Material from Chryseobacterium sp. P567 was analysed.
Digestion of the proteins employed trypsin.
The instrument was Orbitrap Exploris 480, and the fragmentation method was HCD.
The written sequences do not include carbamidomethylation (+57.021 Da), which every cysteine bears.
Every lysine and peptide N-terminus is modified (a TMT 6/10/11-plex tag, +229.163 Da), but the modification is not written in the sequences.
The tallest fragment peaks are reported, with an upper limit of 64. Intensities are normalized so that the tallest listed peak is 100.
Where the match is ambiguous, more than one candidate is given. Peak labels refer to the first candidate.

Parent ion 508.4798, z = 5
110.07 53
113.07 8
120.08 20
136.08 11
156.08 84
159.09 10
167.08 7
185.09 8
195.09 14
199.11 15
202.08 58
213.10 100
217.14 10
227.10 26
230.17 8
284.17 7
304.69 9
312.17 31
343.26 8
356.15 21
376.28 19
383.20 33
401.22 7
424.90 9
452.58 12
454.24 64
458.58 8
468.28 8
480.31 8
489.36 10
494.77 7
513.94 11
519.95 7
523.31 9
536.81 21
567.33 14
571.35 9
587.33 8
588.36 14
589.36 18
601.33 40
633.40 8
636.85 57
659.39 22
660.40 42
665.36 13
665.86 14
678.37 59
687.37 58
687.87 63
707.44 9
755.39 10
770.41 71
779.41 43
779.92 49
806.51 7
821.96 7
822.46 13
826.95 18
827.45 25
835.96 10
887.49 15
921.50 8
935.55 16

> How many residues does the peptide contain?
The peptide has 22 residues.

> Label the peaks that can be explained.
  156.08 y1 +H
  213.10 y2 +G
  312.17 y3 +V
  383.20 y4 +A
  454.24 y5 +A
  567.33 y6 +I
  284.17 y6++
  755.39 y8 +GM
  343.26 b1 +L
  480.31 b2 +H
  304.69 b3++ +Q
  707.44 b4 +V
  806.51 b5 +V
  935.55 b6 +E
  468.28 b6++
  536.81 b7++ +H
  601.33 b8++ +E
  401.22 b8+++
  636.85 b9++ +A
  424.90 b9+++
  687.37 b10++ +T
  458.58 b10+++
  779.41 b12++ +PS
  519.95 b12+++
  835.96 b13++ +I
  195.09 y2-H2O
  678.37 b10-H2O++
  770.41 b12-H2O++
  826.95 b13-H2O++
  827.45 b13-NH3++
  167.08 int. PS-H2O
  185.09 int. PS
  199.11 int. TP
  110.07 immonium H
  230.17 intact tag
  687.87 b10++ isotope
  779.92 b12++ isotope

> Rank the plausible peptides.
LHQVVEHEATPSILGMIAAVGH, very high, 99%

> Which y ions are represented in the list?
y1, y2, y3, y4, y5, y6 and y8.

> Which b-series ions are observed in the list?
b1, b2, b3, b4, b5, b6, b7, b8, b9, b10, b12 and b13.

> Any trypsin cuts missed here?
Zero.